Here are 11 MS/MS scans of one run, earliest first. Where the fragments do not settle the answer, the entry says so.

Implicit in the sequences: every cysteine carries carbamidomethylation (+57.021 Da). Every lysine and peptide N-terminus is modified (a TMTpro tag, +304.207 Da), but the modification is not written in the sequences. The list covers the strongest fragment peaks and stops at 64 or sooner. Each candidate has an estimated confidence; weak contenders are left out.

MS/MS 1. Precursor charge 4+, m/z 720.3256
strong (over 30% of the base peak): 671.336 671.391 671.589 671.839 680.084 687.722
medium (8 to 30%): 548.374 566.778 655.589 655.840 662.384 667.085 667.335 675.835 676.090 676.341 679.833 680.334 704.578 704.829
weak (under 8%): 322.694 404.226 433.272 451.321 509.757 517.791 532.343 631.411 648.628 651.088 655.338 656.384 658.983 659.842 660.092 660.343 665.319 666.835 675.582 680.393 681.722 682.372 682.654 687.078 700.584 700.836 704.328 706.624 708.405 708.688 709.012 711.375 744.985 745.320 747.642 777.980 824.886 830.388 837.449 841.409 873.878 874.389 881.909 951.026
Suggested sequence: RNS[Phospho]YINPHS[Phospho]HSM[Oxidation]HECPK, low, 55% / RNS[Phospho]YINPHSHS[Phospho]M[Oxidation]HECPK, very low, 30% / other, very low, 15%
Too few site-determining ions to place the modification firmly.
Protein's organism: Plasmodium falciparum
Measured neutral mass: 2877.273 Da
Ions assigned (first sequence): 704.829 precursor-64^4+2i | 548.374 y2 | 704.578 precursor-64^4+i | 566.778 b6^2 | 704.328 precursor-64^4 | 451.321 y1 | 708.405 y3 | 509.757 b5^2 | 404.226 b4-98^2 | 824.886 y11-98^2 | 837.449 y4 | 873.878 y11^2 | 830.388 b11-98^2 | 881.909 y12-98^2 | 322.694 b3-98^2 | 517.791 b6-98^2

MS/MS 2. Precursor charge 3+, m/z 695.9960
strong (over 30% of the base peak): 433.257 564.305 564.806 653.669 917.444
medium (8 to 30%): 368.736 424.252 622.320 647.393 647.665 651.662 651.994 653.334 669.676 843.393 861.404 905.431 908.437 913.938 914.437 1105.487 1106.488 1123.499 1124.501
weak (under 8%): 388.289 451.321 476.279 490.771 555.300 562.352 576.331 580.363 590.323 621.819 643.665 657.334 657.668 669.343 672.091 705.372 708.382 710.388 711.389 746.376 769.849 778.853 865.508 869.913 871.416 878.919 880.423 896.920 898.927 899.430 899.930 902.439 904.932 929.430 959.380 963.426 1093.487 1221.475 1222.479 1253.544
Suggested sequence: GNNSS[Phospho]DFDEREK, low, 55% / GNNS[Phospho]SDFDEREK, low, 45%
Too few site-determining ions to place the modification firmly.
Protein's organism: Plasmodium falciparum
Measured neutral mass: 2084.966 Da
Ions assigned (first sequence): 433.257 y4^2 | 564.806 y6^2+i | 564.305 y6^2 | 1124.501 b8-98+i | 1123.499 b8-98 | 861.404 b6-98 | 368.736 y3^2 | 622.320 y7^2+i | 424.252 y4-18^2 | 451.321 y1 | 621.819 y7^2 | 1222.479 b8+i | 580.363 y2 | 959.380 b6 | 1221.475 b8 | 590.323 b3 | 746.376 b5-98 | 865.508 y4 | 490.771 y5^2 | 562.352 y2-18 | 555.300 y6-18^2 | 476.279 b2

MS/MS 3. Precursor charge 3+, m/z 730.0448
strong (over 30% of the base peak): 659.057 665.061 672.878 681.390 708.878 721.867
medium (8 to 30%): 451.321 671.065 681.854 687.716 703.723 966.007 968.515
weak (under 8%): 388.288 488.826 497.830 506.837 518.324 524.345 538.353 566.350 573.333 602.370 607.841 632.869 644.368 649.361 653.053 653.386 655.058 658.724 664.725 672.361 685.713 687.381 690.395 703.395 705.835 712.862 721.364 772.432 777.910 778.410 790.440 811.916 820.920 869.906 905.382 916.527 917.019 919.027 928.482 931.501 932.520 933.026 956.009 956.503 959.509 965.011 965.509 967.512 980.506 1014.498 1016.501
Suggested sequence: NVS[Phospho]SECDEKK, low, 45% / NVSS[Phospho]ECDEKK, low, 45%
Too few site-determining ions to place the modification firmly.
Protein's organism: Plasmodium falciparum
Measured neutral mass: 2187.113 Da
Ions assigned (first sequence): 708.878 y6^2 | 451.321 y1 | 506.837 y3^2 | 518.324 b2 | 644.368 y5^2 | 497.830 y3-18^2

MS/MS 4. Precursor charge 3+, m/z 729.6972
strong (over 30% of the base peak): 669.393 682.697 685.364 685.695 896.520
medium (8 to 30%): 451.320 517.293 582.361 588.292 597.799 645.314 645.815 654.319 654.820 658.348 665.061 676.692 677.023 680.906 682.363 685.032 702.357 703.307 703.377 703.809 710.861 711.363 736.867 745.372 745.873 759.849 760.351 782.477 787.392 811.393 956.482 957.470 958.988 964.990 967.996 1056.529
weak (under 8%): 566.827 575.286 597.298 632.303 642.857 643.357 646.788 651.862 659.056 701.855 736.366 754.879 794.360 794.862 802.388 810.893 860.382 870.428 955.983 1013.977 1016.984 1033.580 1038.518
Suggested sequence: SHEETS[Phospho]VHNLSMK, medium, 65% / SHEET[Phospho]SVHNLSMK, very low, 35%
Too few site-determining ions to place the modification firmly.
Protein's organism: Plasmodium falciparum
Measured neutral mass: 2186.070 Da
Ions assigned (first sequence): 669.393 y3 | 896.520 y5 | 582.361 y2 | 451.320 y1 | 782.477 y4 | 517.293 y6^2 | 654.820 b9-98^2+i | 711.363 b10-98^2+i | 1056.529 b7-98 | 787.392 b4 | 654.319 b9-98^2 | 760.351 b10^2+i | 710.861 b10-98^2 | 658.348 b3 | 703.809 b9^2+i | 759.849 b10^2 | 703.307 b9^2 | 597.799 b8-98^2+i | 597.298 b8-98^2 | 794.862 b11-18^2+i | 566.827 y7^2 | 1033.580 y6 | 794.360 b11-18^2 | 651.862 y9-98^2 | 870.428 b5-18

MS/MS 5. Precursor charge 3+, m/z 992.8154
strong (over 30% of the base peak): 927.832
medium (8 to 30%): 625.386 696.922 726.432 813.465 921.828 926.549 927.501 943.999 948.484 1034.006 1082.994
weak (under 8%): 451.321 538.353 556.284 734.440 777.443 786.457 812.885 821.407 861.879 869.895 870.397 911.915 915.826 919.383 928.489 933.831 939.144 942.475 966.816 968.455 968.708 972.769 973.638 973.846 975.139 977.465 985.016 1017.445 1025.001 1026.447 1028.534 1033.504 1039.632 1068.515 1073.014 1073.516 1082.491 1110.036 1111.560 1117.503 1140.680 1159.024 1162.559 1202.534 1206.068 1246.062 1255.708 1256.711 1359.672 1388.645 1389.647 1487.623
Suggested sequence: RQQS[Phospho]NISNS[Phospho]NQDTLLSTSSK, low, 50% / RQQS[Phospho]NIS[Phospho]NSNQDTLLSTSSK, low, 50%
Too few site-determining ions to place the modification firmly.
Protein's organism: Plasmodium falciparum
Measured neutral mass: 2975.424 Da
Ions assigned (first sequence): 813.465 y5 | 926.549 y6 | 1034.006 b15-98^2+i | 1082.994 b15^2+i | 726.432 y4 | 625.386 y3 | 538.353 y2 | 1140.680 y8 | 451.321 y1 | 870.397 b12-98^2+i | 869.895 b12-98^2 | 1033.504 b15-98^2 | 556.284 b6^2 | 1082.491 b15^2 | 1039.632 y7 | 1117.503 b16-17^2 | 786.457 b4-98 | 1256.711 y9+i | 1017.445 b14-17^2 | 1111.560 b6 | 1255.708 y9

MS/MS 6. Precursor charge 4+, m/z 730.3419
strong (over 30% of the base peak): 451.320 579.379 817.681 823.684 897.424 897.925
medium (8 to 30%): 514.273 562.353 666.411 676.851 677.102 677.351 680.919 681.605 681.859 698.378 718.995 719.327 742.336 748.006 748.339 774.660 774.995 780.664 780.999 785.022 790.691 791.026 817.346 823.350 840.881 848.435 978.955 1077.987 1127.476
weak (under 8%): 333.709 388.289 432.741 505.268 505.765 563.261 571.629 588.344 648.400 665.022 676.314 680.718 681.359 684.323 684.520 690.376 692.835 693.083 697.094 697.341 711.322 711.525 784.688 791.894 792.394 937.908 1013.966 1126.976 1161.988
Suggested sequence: HLEDLERSNS[Phospho]DIYS[Phospho]ESQK, low, 50% / HLEDLERS[Phospho]NSDIYS[Phospho]ESQK, low, 40%
Too few site-determining ions to place the modification firmly.
Protein's organism: Plasmodium falciparum
Measured neutral mass: 2917.338 Da
Ions assigned (first sequence): 451.320 y1 | 897.925 b12^2+i | 897.424 b12^2 | 823.684 b17^3+i | 579.379 y2 | 978.955 b13^2 | 666.411 y3 | 823.350 b17^3 | 780.999 b16^3+i | 514.273 y6-98^2 | 1127.476 b15^2+i | 840.881 b11^2 | 848.435 b12-98^2 | 780.664 b16^3 | 562.353 y2-17 | 1077.987 b15-98^2 | 1161.988 b16-17^2 | 432.741 y5-98^2 | 1126.976 b15^2 | 333.709 y3^2 | 792.394 b11-98^2+i | 563.261 y6^2 | 648.400 y3-18 | 791.894 b11-98^2

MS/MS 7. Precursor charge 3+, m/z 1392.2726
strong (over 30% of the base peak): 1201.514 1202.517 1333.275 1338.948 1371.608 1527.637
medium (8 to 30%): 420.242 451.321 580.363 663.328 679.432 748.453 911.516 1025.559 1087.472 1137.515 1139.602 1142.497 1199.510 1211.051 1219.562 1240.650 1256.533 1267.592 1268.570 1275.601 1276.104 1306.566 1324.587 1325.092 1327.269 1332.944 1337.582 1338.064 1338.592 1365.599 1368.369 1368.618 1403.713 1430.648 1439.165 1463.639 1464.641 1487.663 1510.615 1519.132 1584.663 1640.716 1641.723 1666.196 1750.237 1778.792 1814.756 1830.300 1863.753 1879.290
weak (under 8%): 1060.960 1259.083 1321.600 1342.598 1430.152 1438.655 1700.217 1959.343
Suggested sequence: DNENM[Oxidation]YNPNDIHNNNYNNYYTNNYS[Phospho]VEK, high, 99%
Matched intensity: 47%
Protein's organism: Plasmodium falciparum
Measured neutral mass: 4173.796 Da
Ions assigned: 1527.637 b10 | 1202.517 b7+i | 1201.514 b7 | 1276.104 y18-98^2+i | 1325.092 y18^2+i | 1439.165 y21-98^2+i | 1137.515 b7-64 | 1641.723 b11+i | 1219.562 y7-18 | 1240.650 y8-98 | 911.516 y5-98 | 1640.716 b11 | 748.453 y4-98 | 580.363 y2 | 1464.641 b10-64+i | 1403.713 y9-98 | 1275.601 y18-98^2 | 1337.582 b19^2 | 1324.587 y18^2 | 1087.472 b6 | 1778.792 y11 | 1510.615 b10-17 | 1199.510 y16^2 | 1025.559 y6-98 | 1139.602 y7-98 | 1487.663 y21^2 | 1142.497 y15^2 | 1463.639 b10-64 | 679.432 y3 | 420.242 b1 | 451.321 y1 | 663.328 b3 | 1438.655 y21-98^2 | 1321.600 y8-17

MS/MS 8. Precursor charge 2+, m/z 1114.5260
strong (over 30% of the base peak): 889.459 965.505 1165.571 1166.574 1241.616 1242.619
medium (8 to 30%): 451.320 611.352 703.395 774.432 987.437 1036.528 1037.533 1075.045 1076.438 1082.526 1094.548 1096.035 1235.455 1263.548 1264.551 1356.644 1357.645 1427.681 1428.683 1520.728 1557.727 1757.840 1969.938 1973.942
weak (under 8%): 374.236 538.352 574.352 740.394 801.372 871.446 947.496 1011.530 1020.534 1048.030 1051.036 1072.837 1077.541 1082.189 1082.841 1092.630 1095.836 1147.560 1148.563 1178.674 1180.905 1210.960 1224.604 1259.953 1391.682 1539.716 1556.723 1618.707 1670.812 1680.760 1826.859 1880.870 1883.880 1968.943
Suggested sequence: S[Phospho]SIEADFEPQECK, fairly high, 90% / SS[Phospho]IEADFEPQECK, very low, 5%
Too few site-determining ions to place the modification firmly.
Matched intensity: 54%
Protein's organism: Plasmodium falciparum
Measured neutral mass: 2227.037 Da
Ions assigned (first sequence): 965.505 y5 | 1166.574 b8-98+i | 1165.571 b8-98 | 889.459 b6-98 | 1241.616 y7 | 703.395 b4-98 | 611.352 y2 | 1263.548 b8 | 987.437 b6 | 1037.533 b7-98+i | 1036.528 b7-98 | 1094.548 y6 | 1427.681 y9 | 1356.644 y8 | 774.432 b5-98 | 451.320 y1 | 740.394 y3 | 574.352 b3-98 | 801.372 b4 | 1556.723 y10 | 947.496 y5-18

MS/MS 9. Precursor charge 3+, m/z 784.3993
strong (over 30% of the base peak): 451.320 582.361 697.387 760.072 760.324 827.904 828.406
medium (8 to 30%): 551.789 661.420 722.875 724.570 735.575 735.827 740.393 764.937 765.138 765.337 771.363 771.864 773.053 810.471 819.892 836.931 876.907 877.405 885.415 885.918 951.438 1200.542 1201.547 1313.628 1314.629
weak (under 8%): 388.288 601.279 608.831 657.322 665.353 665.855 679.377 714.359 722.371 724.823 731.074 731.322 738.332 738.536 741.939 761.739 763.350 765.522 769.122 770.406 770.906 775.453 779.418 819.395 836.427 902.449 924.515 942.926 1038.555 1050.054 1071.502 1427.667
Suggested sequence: SGLVS[Phospho]NEELNNLDMK, high, 98%
Matched intensity: 31%
Protein's organism: Plasmodium falciparum
Measured neutral mass: 2350.176 Da
Ions assigned: 697.387 y3 | 451.320 y1 | 582.361 y2 | 810.471 y4 | 1201.547 b8+i | 661.420 b4 | 1314.629 b9+i | 1313.628 b9 | 1200.542 b8 | 679.377 y3-18 | 1038.555 y6 | 924.515 y5 | 1427.667 b10 | 1071.502 b7

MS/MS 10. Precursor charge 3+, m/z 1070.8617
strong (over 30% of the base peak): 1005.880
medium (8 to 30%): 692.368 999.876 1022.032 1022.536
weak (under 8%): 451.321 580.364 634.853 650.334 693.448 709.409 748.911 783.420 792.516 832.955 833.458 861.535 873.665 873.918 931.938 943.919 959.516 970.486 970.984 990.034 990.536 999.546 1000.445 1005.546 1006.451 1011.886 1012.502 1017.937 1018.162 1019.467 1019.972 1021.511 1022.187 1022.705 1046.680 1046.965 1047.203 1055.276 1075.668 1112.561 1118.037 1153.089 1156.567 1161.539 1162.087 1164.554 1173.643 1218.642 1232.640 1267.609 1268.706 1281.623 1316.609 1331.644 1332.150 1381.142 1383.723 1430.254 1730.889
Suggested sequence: ETDKADDIS[Phospho]VCDTIS[Phospho]VIEK, high, 98%
Matched intensity: 26%
Protein's organism: Plasmodium falciparum
Measured neutral mass: 3209.563 Da
Ions assigned: 692.368 b7^2 | 451.321 y1 | 970.984 b12-98^2+i | 634.853 b6^2 | 748.911 b8^2 | 650.334 b3 | 580.364 y2 | 833.458 b10-98^2+i | 693.448 y3 | 832.955 b10-98^2 | 1332.150 b18-98^2+i | 783.420 b9-98^2 | 1019.972 b12^2+i | 970.486 b12-98^2 | 792.516 y4 | 1075.668 y7-98 | 861.535 y5-98 | 1173.643 y7 | 959.516 y5 | 1019.467 b12^2 | 1268.706 b6 | 1331.644 b18-98^2 | 1383.723 b7

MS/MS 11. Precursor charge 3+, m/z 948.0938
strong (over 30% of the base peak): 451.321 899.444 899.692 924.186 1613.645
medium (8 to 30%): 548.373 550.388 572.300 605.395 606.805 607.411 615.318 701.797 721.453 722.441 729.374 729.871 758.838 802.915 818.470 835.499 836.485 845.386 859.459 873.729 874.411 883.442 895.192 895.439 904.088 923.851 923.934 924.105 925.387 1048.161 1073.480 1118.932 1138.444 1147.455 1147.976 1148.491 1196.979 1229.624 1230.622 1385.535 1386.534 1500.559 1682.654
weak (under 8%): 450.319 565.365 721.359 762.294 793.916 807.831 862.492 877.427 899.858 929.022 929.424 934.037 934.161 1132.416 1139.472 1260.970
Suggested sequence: EFNS[Phospho]NS[Phospho]EIDISCFNNGVK, fairly high, 90%
Matched intensity: 37%
Protein's organism: Plasmodium falciparum
Measured neutral mass: 2841.260 Da
Ions assigned: 451.321 y1 | 1613.645 b10 | 1386.534 b8+i | 1385.535 b8 | 615.318 y8^2 | 607.411 y3 | 550.388 y2 | 1500.559 b9 | 1229.624 y8 | 835.499 y5 | 729.374 y10^2 | 721.453 y4 | 606.805 y8-17^2 | 818.470 y5-17 | 1682.654 b11-18

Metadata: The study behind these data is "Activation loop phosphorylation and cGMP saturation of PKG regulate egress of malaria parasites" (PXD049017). The specimen is from Plasmodium falciparum 3D7. Sample details: strain: 3D7; material: schizonts; treatment: compound 2 for 2 h then washout for 15 min; extract: phosphopeptides (SMOAC TiO2 and Fe-NTA), high pH reversed-phase fraction; tmt mix: PKG-GFP control, pkg T695A and pkg T695E lines (rapamycin treated), 3 biological x 2 technical replicates; fraction: 4. Peptides were generated by digestion with trypsin. Run on Orbitrap Eclipse, fragmented with CID.